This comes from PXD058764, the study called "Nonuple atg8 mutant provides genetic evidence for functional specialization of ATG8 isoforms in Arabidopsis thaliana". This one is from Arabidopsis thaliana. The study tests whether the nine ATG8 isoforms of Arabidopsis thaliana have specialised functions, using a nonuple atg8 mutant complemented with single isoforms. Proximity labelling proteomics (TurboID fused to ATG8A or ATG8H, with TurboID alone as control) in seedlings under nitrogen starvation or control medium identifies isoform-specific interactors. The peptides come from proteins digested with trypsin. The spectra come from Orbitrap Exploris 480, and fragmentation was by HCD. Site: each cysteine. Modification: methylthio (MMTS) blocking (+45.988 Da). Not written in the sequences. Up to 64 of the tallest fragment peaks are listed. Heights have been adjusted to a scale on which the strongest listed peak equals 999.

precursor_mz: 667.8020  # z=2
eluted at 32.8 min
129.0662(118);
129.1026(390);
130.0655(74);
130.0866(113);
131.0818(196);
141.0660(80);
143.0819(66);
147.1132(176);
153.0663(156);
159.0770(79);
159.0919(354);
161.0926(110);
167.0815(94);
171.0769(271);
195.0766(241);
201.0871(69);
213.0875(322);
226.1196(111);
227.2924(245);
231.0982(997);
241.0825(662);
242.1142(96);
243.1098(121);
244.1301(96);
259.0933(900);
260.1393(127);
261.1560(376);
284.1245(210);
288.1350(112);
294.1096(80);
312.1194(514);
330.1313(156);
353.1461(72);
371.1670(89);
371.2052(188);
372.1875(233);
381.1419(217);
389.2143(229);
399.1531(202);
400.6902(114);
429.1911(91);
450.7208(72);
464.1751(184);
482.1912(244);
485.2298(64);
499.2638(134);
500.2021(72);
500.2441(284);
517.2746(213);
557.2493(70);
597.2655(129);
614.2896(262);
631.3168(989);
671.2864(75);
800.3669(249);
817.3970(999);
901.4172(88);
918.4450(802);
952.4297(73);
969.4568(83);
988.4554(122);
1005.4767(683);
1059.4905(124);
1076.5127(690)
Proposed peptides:
* EEASTWNQQNK [99%]
Modified residues: none | Precursor error: -0.3 ppm | Share of listed intensity explained: 79% | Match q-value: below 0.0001 | Neutral mass: 1333.589 Da
Peak labels: 129.10: y1-H2O | 130.09: y1-NH3 | 131.08: int. AS-CO | 141.07: int. AS-H2O | 147.11: y1 | 159.08: int. AS | 159.09: Imm-W | 201.09: int. EA | 231.10: a2 | 241.08: b2-H2O | 243.11: int. NQ | 244.13: y2-NH3 | 259.09: b2 | 260.14: int. TW-CO | 261.16: y2 | 288.14: int. TW | 312.12: b3-H2O | 330.13: b3 | 371.17: int. NQQ | 371.21: y3-H2O | 372.19: y3-NH3 | 389.21: y3 | 399.15: b4-H2O | 400.69: y6-NH3(2+) | 429.19: int. WNQ | 450.72: y7-H2O(2+) | 499.26: y4-H2O | 500.20: b5-H2O | 500.24: y4-NH3 | 517.27: y4 | 557.25: int. WNQQ | 614.29: y5-NH3 | 631.32: y5 | 800.37: y6-NH3 | 817.40: y6 | 901.42: y7-NH3 | 918.45: y7 | 988.46: y8-NH3 | 1005.48: y8 | 1059.49: y9-NH3 | 1076.51: y9